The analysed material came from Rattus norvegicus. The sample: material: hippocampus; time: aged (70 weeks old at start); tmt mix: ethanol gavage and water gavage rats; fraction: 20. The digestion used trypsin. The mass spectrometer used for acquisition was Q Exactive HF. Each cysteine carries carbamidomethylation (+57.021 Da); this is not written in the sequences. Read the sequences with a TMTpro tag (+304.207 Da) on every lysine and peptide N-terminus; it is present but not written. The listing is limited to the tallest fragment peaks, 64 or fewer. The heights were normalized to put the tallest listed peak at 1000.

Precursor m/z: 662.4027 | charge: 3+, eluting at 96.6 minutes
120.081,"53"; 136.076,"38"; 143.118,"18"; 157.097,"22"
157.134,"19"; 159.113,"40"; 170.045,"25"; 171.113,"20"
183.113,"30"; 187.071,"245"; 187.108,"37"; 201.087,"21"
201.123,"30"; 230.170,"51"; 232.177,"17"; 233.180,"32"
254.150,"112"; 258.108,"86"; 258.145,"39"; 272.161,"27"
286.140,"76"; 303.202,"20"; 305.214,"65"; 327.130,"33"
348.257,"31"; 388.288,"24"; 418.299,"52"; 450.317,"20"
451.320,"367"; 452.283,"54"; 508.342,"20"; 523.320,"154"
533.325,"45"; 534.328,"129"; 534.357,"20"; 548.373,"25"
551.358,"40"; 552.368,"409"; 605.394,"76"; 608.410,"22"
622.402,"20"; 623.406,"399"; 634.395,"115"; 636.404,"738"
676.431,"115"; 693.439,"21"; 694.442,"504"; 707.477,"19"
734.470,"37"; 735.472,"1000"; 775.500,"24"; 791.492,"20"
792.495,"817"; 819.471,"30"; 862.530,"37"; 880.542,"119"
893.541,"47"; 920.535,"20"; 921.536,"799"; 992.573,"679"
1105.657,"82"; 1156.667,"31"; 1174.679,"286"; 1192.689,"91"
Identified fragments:
| m/z | ion |
|---|---|
| 120.081 | imm(F) |
| 143.118 | internal VA-CO |
| 157.097 | internal VG |
| 159.113 | internal SV-CO |
| 171.113 | internal VA |
| 183.113 | internal LS-H2O |
| 187.071 | internal GE |
| 187.108 | internal SV |
| 201.087 | internal EA |
| 201.123 | internal LS |
| 254.150 | internal ALS-H2O |
| 258.108 | internal GEA |
| 258.145 | internal SVA |
| 272.161 | internal ALS |
| 286.140 | internal VGE |
| 303.202 | y3-H2O^2+ |
| 305.214 | intact tag |
| 451.320 | y1 |
| 452.283 | b1 |
| 523.320 | b2 |
| 534.357 | y2-H2O |
| 552.368 | y2 |
| 605.394 | y3-H2O |
| 608.410 | a3 |
| 623.406 | y3 |
| 636.404 | b3 |
| 676.431 | y4-H2O |
| 694.442 | y4 |
| 707.477 | a4 |
| 735.472 | b4 |
| 775.500 | y5-H2O |
| 792.495 | b5 |
| 862.530 | y6-H2O |
| 880.542 | y6 |
| 893.541 | a6 |
| 921.536 | b6 |
| 992.573 | b7 |
| 1105.657 | b8 |
| 1174.679 | b9-H2O |
| 1192.689 | b9 |
Call: FALVGEALSVAATK
ID confidence: high
Matched intensity: 90% | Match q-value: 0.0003 | Protein's organism: Rattus norvegicus | Measured neutral mass: 1984.186 Da | Stretches of unproven order: none